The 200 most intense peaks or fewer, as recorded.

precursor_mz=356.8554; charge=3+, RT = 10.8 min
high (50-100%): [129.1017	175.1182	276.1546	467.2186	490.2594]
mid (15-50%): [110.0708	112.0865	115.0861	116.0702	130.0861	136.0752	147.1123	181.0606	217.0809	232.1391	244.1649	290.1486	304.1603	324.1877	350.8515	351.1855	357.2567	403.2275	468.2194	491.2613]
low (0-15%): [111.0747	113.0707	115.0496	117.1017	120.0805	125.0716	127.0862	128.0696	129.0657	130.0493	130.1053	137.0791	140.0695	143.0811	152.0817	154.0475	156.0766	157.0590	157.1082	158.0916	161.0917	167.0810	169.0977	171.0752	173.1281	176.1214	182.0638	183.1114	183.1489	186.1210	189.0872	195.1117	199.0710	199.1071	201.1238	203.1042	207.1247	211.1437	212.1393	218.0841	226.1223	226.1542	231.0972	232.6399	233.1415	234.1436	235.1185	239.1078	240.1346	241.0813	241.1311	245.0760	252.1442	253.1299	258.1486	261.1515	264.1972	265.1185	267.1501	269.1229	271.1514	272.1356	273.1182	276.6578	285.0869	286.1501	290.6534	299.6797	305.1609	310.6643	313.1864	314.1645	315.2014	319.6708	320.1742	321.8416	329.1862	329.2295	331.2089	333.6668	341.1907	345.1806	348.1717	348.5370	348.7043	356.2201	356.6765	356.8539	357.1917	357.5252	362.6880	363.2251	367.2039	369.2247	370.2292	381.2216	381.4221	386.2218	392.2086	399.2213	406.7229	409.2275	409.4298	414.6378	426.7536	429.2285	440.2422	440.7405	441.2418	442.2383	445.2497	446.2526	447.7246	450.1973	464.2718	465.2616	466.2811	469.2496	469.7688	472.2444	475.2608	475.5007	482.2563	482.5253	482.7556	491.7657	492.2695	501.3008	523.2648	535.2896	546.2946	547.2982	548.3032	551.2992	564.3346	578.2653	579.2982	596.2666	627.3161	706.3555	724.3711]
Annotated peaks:
- y1 +R, 175.1182
- y2 +D, 290.1486
- y3 +L, 403.2275
- y4 +S, 490.2594
- y5 +H, 627.3161
- y5^2, 314.1645
- y6 +P, 724.3711
- y6^2, 362.6880
- y7^2 +R, 440.7405
- b2 +ST, 189.0872
- b3 +R, 345.1806
- b4 +P, 442.2383
- b5 +H, 579.2982
- b6^2 +S, 333.6668
- b8^2 +LD, 447.7246
- y1-H2O, 157.1082
- y1-NH3, 158.0916
- y2-H2O, 272.1356
- y2-NH3, 273.1182
- y4-H2O, 472.2444
- y6-H2O, 706.3555
- y8-H2O^2, 482.2563
- b2-H2O, 171.0752
- a2, 161.0917
- a5, 551.2992
- p-H2O^3, 350.8515
- p^3, 356.8539
- internal TRPH, 492.2695
- Imm-H, 110.0708
- Imm-R-NH3, 112.0865
- Imm-H isotope, 111.0747
- y1 isotope, 176.1214
- p-H2O^3 isotope, 351.1855
- p^3 isotope, 357.1917
- p^3 2nd isotope, 357.5252
- y7^2 isotope, 441.2418
- y8-H2O^2 isotope, 482.7556
- y4 isotope, 491.2613
Call: STRPHSLDR
How sure: firm
Modifications: none | Chemical formula: C43H73N17O15 | Calculated mass: 1067.5472 Da | Bond coverage: 7 of 8 | Protein's organism: Homo sapiens

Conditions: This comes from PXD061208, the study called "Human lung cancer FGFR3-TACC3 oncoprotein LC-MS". The biological source of the sample is Homo sapiens. The study looks for interaction partners that may mediate oncogenesis driven by the FGFR3-TACC3 fusion in lung cancer. FLAG immunoprecipitates from A549 cells expressing FGFR3 or one of two FGFR3-TACC3 fusion variants (FTS, FTL) were analysed by label-free quantitative proteomics. The proteins underwent trypsin digestion. MS2 spectra: HCD, acquired on Orbitrap Exploris 480.